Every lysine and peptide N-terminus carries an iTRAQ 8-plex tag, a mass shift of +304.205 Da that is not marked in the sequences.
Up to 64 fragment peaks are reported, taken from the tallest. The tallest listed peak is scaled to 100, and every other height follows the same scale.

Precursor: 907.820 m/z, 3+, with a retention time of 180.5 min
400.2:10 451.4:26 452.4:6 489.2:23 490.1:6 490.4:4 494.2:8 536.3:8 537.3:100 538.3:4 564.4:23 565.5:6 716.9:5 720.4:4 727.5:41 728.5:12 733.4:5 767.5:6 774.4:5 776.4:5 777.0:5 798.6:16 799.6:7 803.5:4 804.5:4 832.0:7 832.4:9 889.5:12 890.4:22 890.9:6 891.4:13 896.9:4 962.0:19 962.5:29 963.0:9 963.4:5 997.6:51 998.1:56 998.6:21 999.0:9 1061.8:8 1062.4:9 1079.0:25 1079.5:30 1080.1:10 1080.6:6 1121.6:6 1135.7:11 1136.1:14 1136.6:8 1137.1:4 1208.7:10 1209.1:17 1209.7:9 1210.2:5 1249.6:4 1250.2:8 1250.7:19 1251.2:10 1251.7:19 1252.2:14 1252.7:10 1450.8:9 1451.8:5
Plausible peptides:
1) ADLEM[+15.9949]QIESLTEELAYLK at M+1 | probable
Modified residues: oxidation on M5
Elemental formula: C106[13C]14H198N26[15N]2O40S
Explained intensity: 34%
Cleavages seen: 9 of 17
Observed mass: 2720.438 Da (M+1 peak)
Ion assignments:
| m/z | ion |
|---|---|
| 451.4 | y1 |
| 452.4 | y1 M+1 |
| 564.4 | y2 |
| 565.5 | y2 M+1 |
| 727.5 | y3 |
| 728.5 | y3 M+1 |
| 733.4 | b4 |
| 767.5 | b11-18^2+ |
| 776.4 | b11^2+ |
| 798.6 | y4 |
| 799.6 | y4 M+1 |
| 832.0 | b12-18^2+ |
| 962.0 | b14^2+ |
| 997.6 | b15^2+ |
| 1079.0 | b16^2+ |
| 1121.6 | b7 |
| 1135.7 | b17^2+ |
| 1250.7 | b8 |
| 1450.8 | b10 |
| 1451.8 | b10 M+1 |

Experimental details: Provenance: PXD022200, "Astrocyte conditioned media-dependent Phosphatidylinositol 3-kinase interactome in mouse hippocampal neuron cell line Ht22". Sample from Mus musculus. The sample: strain: Ht22; material: cells; extract: PI3K p85 immunoprecipitate; mixed channels: astrocyte conditioned media x3, cell-free media x3, blocking-peptide negative control. Cleaved with trypsin. Data were collected with CID fragmentation on Orbitrap Fusion. Fragment tolerance: 0.5 m/z.